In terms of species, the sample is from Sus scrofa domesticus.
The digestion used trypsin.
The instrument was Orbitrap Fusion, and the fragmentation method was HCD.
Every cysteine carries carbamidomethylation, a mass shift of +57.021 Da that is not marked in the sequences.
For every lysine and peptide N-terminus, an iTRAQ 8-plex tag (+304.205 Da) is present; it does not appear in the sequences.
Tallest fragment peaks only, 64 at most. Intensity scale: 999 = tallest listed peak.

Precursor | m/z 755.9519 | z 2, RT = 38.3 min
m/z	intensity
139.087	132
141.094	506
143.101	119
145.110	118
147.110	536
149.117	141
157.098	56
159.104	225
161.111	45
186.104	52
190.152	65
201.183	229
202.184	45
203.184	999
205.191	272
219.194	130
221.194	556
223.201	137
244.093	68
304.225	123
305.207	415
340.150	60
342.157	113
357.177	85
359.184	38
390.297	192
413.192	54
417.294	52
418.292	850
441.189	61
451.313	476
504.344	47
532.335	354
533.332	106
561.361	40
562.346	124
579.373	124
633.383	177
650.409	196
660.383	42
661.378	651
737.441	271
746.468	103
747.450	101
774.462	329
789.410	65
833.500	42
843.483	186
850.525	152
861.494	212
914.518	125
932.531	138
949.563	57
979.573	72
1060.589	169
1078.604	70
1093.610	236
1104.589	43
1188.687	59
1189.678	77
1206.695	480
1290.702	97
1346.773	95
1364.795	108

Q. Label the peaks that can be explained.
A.
ion	m/z
int NE	244.093
int NEL	357.177
a1+	390.297
b1+	418.292
y1+	451.313
a2+	504.344
b2+	532.335
y2-H2O+	561.361
y2-NH3+	562.346
y2+	579.373
a3+	633.383
y3+	650.409
b3+	661.378
y4+	737.441
a4+	746.468
b4+	774.462
y5-NH3+	833.500
b5-H2O+	843.483
y5+	850.525
b5+	861.494
b6-H2O+	914.518
b6+	932.531
y6+	979.573
b7+	1060.589
y7+	1093.610

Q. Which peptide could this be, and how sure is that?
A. INELSAQK
Certainty: 0.99
Close rivals: none in contention

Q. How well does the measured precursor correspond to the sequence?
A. A theoretical m/z of 755.9561 puts the error at -5.5 ppm.

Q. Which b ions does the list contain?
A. b1, b2, b3, b4, b5, b6 and b7.

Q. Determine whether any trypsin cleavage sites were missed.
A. Missed cleavages: none.